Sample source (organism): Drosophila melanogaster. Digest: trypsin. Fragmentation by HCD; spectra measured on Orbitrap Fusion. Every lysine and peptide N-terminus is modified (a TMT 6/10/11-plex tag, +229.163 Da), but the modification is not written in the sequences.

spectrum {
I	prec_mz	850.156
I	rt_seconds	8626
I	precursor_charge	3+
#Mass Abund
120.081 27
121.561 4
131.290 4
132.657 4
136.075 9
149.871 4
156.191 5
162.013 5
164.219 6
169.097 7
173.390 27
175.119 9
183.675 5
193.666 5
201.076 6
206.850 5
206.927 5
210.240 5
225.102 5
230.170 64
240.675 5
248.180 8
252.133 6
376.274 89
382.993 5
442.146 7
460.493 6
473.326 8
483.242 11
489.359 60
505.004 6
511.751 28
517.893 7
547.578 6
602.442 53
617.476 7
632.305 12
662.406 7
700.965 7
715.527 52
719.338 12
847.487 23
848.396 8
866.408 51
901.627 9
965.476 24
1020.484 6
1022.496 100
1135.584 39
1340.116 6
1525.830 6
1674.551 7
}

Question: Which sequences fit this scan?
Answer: TDADSFVGLLGVDQSVLLLK
Probability: 99%

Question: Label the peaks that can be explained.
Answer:
- y(1), 376.274
- y(2), 489.359
- y(3), 602.442
- y(4), 715.527
- y(6), 901.627
- b(4), 632.305
- b(5), 719.338
- b(6), 866.408
- b(7), 965.476
- b(8), 1022.496
- b(9), 1135.584
- b(6)-H2O, 848.396
- F immonium, 120.081
- tag ion, 230.170